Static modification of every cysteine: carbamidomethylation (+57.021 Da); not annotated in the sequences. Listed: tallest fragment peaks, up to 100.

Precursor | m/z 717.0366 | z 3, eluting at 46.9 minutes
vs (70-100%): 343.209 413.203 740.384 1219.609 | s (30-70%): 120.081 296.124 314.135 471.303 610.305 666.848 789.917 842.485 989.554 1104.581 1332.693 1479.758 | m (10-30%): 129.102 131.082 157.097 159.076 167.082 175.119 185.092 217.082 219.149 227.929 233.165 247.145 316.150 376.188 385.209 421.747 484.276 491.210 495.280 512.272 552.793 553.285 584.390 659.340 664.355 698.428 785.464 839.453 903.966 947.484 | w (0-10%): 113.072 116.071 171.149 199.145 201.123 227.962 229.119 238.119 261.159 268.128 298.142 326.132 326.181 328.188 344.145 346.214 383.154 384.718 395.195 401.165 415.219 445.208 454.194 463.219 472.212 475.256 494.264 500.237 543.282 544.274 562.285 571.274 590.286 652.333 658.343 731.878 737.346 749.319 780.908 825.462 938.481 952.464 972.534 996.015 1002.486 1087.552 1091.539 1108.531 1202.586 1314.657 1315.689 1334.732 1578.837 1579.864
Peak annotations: 175.119 y1 +R; 343.209 y3 +PA; 471.303 y4 +K; 584.390 y5 +L; 698.428 y6 +N; 785.464 y7 +S; 842.485 y8 +G; 421.747 y8++; 989.554 y9 +F; 495.280 y9++; 1104.581 y10 +D; 552.793 y10++; 1219.609 y11 +D; 610.305 y11++; 1332.693 y12 +L; 666.848 y12++; 1479.758 y13 +F; 740.384 y13++; 1578.837 y14 +V; 789.917 y14++; 839.453 y15++ +V; 947.484 y17++ +SE; 996.015 y18++ +P; 159.076 b2 +AS; 571.274 b6; 326.181 y3-NH3; 384.718 y7-NH3++; 825.462 y8-NH3; 972.534 y9-NH3; 1087.552 y10-NH3; 1202.586 y11-NH3; 780.908 y14-H2O++; 938.481 y17-H2O++; 238.119 b3-H2O; 454.194 b5-H2O; 652.333 b7-H2O; 131.082 a2; 157.097 int. SP-CO; 167.082 int. SP-H2O; 171.149 int. VV-CO; 185.092 int. SP; 199.145 int. VV; 201.123 int. EV-CO; 217.082 int. SE; 219.149 int. VF-CO; 229.119 int. EV; 233.165 int. FL-CO; 247.145 int. VF; 261.159 int. FL; 296.124 int. PSE-H2O; 298.142 int. SEV-H2O; 314.135 int. PSE; 316.150 int. SEV; 328.188 int. EVV; 344.145 int. LDD; 346.214 int. VVF; 376.188 int. FLD; 401.165 int. SPSE; 413.203 int. PSEV; 415.219 int. SEVV; 475.256 int. EVVF; 512.272 int. PSEVV; 659.340 int. PSEVVF; 120.081 imm. F
Assignment: ASPSEVVFLDDFGSNLKPAR (confidence 0.99)
Calculated mass: 2148.0851 Da
Mass error: +1.3 ppm
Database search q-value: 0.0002

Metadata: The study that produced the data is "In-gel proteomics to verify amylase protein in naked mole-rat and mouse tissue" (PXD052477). The study's record names Mus musculus and Heterocephalus glaber. Experimental condition: extract: in-gel tryptic digest. Enzymatic digestion was performed using trypsin. MS/MS on Orbitrap Exploris 480, fragmentation by HCD.